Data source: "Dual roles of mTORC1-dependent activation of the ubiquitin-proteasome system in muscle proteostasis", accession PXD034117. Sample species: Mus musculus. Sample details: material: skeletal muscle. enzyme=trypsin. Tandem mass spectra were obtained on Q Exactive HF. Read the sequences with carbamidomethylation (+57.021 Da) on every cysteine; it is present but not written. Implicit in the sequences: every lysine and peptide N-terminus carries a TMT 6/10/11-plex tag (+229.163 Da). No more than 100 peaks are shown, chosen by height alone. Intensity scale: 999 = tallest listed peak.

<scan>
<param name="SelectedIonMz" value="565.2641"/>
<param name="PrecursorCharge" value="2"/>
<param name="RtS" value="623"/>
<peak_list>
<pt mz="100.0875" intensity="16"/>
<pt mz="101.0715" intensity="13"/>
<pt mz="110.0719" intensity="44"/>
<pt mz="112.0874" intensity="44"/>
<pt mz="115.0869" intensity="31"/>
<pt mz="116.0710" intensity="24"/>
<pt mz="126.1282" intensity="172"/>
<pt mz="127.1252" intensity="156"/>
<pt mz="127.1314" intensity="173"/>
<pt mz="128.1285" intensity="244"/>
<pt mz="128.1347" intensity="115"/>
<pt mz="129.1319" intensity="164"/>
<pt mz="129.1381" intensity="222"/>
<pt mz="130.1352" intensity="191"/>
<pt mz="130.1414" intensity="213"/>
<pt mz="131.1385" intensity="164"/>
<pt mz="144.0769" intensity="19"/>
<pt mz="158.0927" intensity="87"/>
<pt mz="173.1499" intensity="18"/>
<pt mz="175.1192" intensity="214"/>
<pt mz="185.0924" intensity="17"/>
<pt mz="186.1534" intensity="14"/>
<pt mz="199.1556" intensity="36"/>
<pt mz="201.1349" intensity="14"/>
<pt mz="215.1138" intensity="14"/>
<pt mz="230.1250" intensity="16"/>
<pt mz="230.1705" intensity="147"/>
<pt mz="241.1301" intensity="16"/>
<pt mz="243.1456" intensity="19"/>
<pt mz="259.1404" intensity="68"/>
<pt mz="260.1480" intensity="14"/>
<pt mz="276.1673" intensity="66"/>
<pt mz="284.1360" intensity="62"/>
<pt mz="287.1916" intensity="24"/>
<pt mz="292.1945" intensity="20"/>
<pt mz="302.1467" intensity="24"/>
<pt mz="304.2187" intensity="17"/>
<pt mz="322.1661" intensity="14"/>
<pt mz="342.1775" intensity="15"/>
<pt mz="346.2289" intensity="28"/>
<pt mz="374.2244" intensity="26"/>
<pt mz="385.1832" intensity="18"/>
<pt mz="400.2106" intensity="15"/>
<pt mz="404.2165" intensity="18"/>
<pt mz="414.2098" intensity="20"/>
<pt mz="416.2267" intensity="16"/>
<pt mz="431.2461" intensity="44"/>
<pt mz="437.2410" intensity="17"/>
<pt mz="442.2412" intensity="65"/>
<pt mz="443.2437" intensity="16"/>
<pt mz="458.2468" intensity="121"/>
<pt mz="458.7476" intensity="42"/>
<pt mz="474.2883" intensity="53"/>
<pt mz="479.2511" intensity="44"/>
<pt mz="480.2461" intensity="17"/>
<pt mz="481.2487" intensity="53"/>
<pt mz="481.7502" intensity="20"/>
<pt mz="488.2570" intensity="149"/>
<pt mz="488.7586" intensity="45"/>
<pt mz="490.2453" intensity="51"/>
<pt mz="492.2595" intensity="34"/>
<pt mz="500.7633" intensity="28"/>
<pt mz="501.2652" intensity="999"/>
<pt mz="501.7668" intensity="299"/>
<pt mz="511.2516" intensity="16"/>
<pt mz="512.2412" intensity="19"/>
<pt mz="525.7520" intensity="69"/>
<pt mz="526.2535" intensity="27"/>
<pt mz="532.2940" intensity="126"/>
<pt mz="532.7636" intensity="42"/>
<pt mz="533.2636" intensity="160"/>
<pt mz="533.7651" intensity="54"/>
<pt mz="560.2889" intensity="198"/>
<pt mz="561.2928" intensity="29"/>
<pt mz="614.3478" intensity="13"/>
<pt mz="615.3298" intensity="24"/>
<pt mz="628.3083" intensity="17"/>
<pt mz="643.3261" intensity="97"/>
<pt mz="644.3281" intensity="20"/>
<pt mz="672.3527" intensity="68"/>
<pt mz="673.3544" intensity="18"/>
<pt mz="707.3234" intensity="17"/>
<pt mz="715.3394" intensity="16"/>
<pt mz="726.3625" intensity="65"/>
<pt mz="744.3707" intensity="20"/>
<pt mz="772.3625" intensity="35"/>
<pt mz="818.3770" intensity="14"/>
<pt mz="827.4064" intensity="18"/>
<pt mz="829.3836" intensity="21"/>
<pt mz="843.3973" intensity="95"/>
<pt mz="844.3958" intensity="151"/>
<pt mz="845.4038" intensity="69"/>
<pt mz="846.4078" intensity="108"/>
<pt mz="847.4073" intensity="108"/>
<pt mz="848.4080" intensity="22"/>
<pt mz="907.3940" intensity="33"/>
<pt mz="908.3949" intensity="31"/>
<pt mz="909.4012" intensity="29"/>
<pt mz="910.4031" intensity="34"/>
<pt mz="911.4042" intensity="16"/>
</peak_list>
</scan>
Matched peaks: imm. R-NH3 (112.0874); tag reporter (126.1282); tag reporter (127.1252); tag reporter (127.1314); tag reporter (128.1285); tag reporter (128.1347); tag reporter (129.1319); tag reporter (129.1381); tag reporter (130.1352); tag reporter (130.1414); tag reporter (131.1385); y1-NH3 (158.0927); y1 (175.1192); whole tag (230.1705); y2-NH3 (259.1404); y2 (276.1673); b1 (287.1916); a2 (346.2289); b2 (374.2244); b3 (431.2461); a4 (532.2940); parent-CH4SO^2 (533.2636); parent-CH4SO^2 M+1 (533.7651); b4 (560.2889); b4 M+1 (561.2928); b5-CH4SO (643.3261); b5-CH4SO M+1 (644.3281); b5 (707.3234)
Potential peptides:
#1 GSGEM[Oxidation]M[Oxidation]TR (99%)
Modifications: oxidation on M5 and oxidation on M6
Chemical formula: C40[13C]4H77N12[15N]O17S2
Precursor error: +2.7 ppm
Cleavages seen: 7 of 7
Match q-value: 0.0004
Measured neutral mass: 1128.514 Da
Order not fixed by the main ion series: none